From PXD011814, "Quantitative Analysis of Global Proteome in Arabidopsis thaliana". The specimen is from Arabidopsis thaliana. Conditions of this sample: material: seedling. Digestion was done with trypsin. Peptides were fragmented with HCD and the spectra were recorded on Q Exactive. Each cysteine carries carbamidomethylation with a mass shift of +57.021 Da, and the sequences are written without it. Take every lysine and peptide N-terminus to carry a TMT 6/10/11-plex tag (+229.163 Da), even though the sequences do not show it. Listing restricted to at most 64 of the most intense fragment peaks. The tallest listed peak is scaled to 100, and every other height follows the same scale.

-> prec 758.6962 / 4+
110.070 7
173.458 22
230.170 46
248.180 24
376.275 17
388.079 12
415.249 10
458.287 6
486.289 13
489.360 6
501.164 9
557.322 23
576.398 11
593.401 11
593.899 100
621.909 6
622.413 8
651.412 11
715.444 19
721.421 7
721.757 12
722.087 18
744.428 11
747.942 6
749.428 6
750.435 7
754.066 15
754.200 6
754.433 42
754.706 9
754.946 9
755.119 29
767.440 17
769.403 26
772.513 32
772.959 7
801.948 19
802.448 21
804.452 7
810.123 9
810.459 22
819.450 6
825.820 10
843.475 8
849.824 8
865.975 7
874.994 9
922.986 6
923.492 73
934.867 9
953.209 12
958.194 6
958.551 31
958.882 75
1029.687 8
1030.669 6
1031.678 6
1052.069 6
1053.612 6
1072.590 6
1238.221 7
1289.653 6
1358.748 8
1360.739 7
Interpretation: GQAAPDFTLKDQN[+0.9840]GKPVSLK
Posterior probability: 99%
Molecular formula: C125[13C]16H231N29[15N]4O39
Precursor mass error: +1.0 ppm
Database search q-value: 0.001
Measured neutral mass: 3030.756 Da
Residues whose order the peaks leave open: G1-Q2, P5-D6, F7-K10, G14-K15, P16-V17
Assigned peaks:
110.070 7 <none>
173.458 22 <none>
230.170 46 <tag ion>
248.180 24 <none>
376.275 17 <y1>
388.079 12 <none>
415.249 10 <b2>
458.287 6 <a3>
486.289 13 <b3>
489.360 6 <y2>
501.164 9 <none>
557.322 23 <b4>
576.398 11 <y3>
593.401 11 <none>
593.899 100 <y7 2+>
621.909 6 <none>
622.413 8 <none>
651.412 11 <y8 2+>
715.444 19 <y9 2+>
721.421 7 <none>
721.757 12 <none>
722.087 18 <none>
744.428 11 <b10 2+>
747.942 6 <none>
749.428 6 <none>
750.435 7 <none>
754.066 15 <none>
754.200 6 <precursor-H2O 4+>
754.433 42 <precursor-NH3 4+>
754.706 9 <none>
754.946 9 <none>
755.119 29 <y14 3+>
767.440 17 <none>
769.403 26 <b6>
772.513 32 <y5>
772.959 7 <y10 2+>
801.948 19 <b11 2+>
802.448 21 <b11 2+ isotope>
804.452 7 <none>
810.123 9 <none>
810.459 22 <none>
819.450 6 <none>
825.820 10 <y16 3+>
843.475 8 <none>
849.824 8 <none>
865.975 7 <b12 2+>
874.994 9 <none>
922.986 6 <none>
923.492 73 <b13 2+>
934.867 9 <none>
953.209 12 <none>
958.194 6 <none>
958.551 31 <none>
958.882 75 <none>
1029.687 8 <none>
1030.669 6 <none>
1031.678 6 <none>
1052.069 6 <none>
1053.612 6 <none>
1072.590 6 <none>
1238.221 7 <y16 2+>
1289.653 6 <none>
1358.748 8 <none>
1360.739 7 <none>